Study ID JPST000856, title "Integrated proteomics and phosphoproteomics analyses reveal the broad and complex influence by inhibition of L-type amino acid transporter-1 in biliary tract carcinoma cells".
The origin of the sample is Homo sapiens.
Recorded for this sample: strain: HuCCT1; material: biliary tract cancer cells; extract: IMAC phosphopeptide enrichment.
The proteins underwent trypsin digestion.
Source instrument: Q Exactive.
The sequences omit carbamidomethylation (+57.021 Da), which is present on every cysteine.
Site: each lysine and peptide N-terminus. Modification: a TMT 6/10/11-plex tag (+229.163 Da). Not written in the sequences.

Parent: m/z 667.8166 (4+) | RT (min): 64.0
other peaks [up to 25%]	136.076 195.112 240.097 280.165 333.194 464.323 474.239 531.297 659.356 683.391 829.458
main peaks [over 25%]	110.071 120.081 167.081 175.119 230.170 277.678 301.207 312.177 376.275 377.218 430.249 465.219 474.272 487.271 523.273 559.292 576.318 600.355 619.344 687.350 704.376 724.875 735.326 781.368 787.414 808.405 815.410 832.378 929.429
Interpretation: AEEQQLPPPLS[Phospho]PPS[Phospho]PSTPNHR
Est. probability: 0.85
PTMs: phosphorylation on S11 and phosphorylation on S14 | Molecular formula: C107[13C]4H177N30[15N]O41P2 | Intensity explained: 45% | Backbone bonds with an ion: 9 of 20
Matched peaks: imm. H (110.071), y1 (175.119), tag ion (230.170), b1 (301.207), y2 (312.177), b2 (430.249), y4 (523.273), a3 (531.297), b3 (559.292), a4 (659.356), b4 (687.350), a5 (787.414), y7 (808.405), b5 (815.410)